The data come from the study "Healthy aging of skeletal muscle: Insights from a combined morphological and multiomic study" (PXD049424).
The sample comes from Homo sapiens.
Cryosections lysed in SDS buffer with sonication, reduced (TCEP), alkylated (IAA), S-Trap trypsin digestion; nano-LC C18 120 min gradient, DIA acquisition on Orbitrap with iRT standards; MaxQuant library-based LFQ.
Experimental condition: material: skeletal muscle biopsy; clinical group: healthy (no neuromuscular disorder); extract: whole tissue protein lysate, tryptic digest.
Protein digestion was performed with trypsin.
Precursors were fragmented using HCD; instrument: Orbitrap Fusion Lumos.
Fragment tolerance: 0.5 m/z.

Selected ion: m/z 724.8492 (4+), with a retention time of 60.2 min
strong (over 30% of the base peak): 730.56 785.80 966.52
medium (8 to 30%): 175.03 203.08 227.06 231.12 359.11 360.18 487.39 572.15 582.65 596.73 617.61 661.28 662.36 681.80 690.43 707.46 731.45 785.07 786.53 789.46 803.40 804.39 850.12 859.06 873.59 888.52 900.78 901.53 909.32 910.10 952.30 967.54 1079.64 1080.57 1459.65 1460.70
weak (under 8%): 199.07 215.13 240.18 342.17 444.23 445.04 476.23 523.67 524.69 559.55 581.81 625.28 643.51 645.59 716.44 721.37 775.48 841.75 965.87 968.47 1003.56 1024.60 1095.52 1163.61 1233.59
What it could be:
  KLEFDGLYITEQPEDDDVKGQWDR (99%)
Chemical formula: C128H190N32O45 | Precursor mass error: +3.9 ppm | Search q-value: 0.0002 | Protein match: Ryanodine receptor 1 (RYR1, P21817) | Location: 4681-4704 | Order not fixed by the main ion series: K1-G6, E11-Q12, G20-Q21, W22-D23
Labelled peaks:
175.03: y1
476.23: y3
661.28: y5
789.46: y6
888.52: y7
1003.56: y8
1233.59: y10
681.80: y11++
1459.65: y12
730.56: y12++
487.39: y12+++
859.06: y14++
909.32: y15++
965.87: y16++
690.43: b6
803.40: b7
966.52: b8
1079.64: b9
721.37: y12-H2O++
850.12: y14-H2O++
1163.61: b10-NH3
775.48: a7
785.80: y13-H2O++ or y13-NH3++
804.39: b7 13C
967.54: b8 13C
1460.70: y12 13C